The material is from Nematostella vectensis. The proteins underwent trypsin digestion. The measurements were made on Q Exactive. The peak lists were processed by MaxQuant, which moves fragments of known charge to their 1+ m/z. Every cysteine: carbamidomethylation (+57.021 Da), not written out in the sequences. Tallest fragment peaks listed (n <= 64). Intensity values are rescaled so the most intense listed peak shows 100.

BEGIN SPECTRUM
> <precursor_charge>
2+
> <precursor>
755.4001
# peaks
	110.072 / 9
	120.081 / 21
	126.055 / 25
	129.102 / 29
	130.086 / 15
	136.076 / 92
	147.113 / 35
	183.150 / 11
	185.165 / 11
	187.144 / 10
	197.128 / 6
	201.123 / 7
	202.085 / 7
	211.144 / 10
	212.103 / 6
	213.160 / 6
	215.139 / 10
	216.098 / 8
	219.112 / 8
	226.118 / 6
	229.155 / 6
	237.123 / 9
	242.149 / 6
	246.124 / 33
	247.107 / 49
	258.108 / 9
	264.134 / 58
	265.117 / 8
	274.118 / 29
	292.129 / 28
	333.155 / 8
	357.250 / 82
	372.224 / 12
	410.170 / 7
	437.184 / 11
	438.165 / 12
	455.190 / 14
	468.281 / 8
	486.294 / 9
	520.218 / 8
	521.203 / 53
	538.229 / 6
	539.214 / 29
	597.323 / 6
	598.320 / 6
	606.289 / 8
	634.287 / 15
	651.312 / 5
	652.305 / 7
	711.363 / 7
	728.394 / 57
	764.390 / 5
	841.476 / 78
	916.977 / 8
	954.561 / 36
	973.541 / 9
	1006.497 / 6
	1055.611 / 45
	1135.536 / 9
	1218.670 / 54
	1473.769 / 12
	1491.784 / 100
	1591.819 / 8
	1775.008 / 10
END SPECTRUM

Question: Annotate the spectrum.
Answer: 136.076 is Y immonium | 357.250 is y3 | 841.476 is y7 | 264.134 is a2 | 728.394 is y6 | 1218.670 is y10 | 247.107 is internal-YT-H2O | 1055.611 is y9 | 954.561 is y8 | 147.113 is y1 | 274.118 is b2-H2O | 539.214 is b4-NH3 | 129.102 is y1-H2O | 292.129 is b2 | 130.086 is y1-NH3 | 455.190 is b3 | 438.165 is b3-NH3 | 437.184 is b3-H2O | 183.150 is internal-PL-CO | 215.139 is internal-TL | 211.144 is internal-PL | 187.144 is internal-TL-CO | 237.123 is internal-YT-CO | 258.108 is internal-QE | 486.294 is y4 | 1135.536 is b9-H2O | 468.281 is y4-H2O | 265.117 is internal-YT | 711.363 is y6-NH3 | 197.128 is internal-TL-H2O | 538.229 is b4-H2O | 597.323 is y5-NH3 | 1006.497 is b8-H2O | 651.312 is b5-H2O | 764.390 is b6-H2O

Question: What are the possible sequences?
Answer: QYYTLLNQEPLK
Posterior probability: 0.99

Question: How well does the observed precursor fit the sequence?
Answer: The m/z should be 755.4010 in theory, so the error is -1.2 ppm.

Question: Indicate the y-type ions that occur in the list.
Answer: y1, y3, y4, y6, y7, y8, y9 and y10.

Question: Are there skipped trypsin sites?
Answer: The peptide contains none.

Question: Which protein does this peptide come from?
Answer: NTF2 domain-containing protein (NEMVEDRAFT_v1g38704, A7RFQ7), residues 18 to 29.